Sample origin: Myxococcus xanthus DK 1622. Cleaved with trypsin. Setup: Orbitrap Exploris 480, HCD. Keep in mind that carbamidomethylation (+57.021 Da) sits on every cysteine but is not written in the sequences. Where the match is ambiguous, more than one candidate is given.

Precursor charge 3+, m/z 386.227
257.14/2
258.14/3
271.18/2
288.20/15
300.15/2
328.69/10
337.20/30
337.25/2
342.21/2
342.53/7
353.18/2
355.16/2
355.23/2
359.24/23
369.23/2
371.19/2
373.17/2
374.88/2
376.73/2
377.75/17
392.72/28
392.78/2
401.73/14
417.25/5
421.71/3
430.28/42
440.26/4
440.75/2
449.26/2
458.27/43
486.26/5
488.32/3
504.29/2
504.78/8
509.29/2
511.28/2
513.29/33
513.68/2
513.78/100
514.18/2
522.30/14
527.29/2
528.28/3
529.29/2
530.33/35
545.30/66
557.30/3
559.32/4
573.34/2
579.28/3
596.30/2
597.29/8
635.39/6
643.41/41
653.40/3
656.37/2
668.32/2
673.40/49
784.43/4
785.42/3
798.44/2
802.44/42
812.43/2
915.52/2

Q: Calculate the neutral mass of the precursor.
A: M = (m/z − 1.00728) × 3 = 1155.659 Da.

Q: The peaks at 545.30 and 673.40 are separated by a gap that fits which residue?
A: The residue matching the gap of 128.10 is lysine (K), residue mass 128.09.

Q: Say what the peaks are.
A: 359.24 is y3 +LAR, 430.28 is y4 +A, 545.30 is y5 +D, 673.40 is y6 +K, 337.20 is y6^2, 802.44 is y7 +E, 401.73 is y7^2, 915.52 is y8 +I, 458.27 is y8^2, 522.30 is y9^2 +Q, 355.23 is b3 +LQI, 342.21 is y3-NH3, 527.29 is y5-H2O, 528.28 is y5-NH3, 656.37 is y6-NH3, 328.69 is y6-NH3^2, 784.43 is y7-H2O, 785.42 is y7-NH3, 392.72 is y7-H2O^2, 449.26 is y8-H2O^2, 513.29 is y9-H2O^2, 513.78 is y9-NH3^2, 258.14 is internal EK, 300.15 is internal DAL, 353.18 is internal QIE-H2O, 355.16 is internal EKD-H2O, 371.19 is internal QIE, 373.17 is internal EKD, 486.26 is internal IEKD

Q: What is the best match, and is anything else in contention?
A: LQIEKDALAR [high, 85%]; or LQIEKDAALR [very low, 10%]

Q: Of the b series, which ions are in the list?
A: b3.

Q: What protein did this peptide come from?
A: PspA/IM30 family protein (MXAN_5703, Q1D0I2), residues 92 to 101.